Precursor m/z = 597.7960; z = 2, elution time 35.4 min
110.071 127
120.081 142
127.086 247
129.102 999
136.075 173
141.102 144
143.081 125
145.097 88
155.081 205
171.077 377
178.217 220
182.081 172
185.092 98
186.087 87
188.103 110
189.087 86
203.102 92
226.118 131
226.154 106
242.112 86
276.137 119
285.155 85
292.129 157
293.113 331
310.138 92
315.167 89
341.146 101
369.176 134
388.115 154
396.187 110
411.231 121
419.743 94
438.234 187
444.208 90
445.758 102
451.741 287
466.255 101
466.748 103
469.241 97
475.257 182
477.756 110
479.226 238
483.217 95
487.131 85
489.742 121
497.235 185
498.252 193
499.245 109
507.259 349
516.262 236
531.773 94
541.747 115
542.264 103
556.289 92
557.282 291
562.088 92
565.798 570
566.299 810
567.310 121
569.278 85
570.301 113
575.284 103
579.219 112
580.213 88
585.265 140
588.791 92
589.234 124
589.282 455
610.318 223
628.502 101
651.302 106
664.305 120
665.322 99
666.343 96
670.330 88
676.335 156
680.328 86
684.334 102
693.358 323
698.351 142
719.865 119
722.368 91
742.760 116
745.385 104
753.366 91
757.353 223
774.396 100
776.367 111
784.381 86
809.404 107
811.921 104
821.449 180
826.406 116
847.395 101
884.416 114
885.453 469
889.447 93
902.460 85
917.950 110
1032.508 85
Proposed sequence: [Gln->pyro-Glu]-QEKQLM[Oxidation]KQY
ID confidence: confident
Modifications: cyclisation to pyroglutamate on the N-terminus and oxidation on M6
Theoretical neutral mass: 1193.5751 Da
Intensity explained: 34%
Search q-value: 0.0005
Protein match: Activating signal cointegrator 1 complex subunit 3 (ASCC3, Q8N3C0)
Precursor neutral mass: 1193.577 Da
Residues the ladder does not order: Q1-E2
Peak annotations: {"immonium Y": 136.08, "y1+": 182.08, "y2-H2O+": 292.13, "y2-NH3+": 293.11, "y2+": 310.14, "b3+": 369.18, "y3+": 438.23, "y7-CH4SO++": 445.76, "y7-NH3++": 469.24, "y7++": 477.76, "b4-H2O+": 479.23, "b4+": 497.24, "b8-H2O++": 498.25, "b8++": 507.26, "precursor-CH4SO++": 565.80, "y4+": 585.27, "precursor-H2O++": 588.79, "precursor-NH3++": 589.28, "b5+": 610.32, "b6-CH4SO+": 693.36, "y5+": 698.35, "b6+": 757.35, "b7-CH4SO+": 821.45, "y6+": 826.41, "b7+": 885.45}

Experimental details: Organism(s): Homo sapiens. The sample: extract: HLA-I bound peptides (immunoprecipitation). Digestion protocol: none (no protease). Instrument: Orbitrap Fusion Lumos; fragmentation: HCD.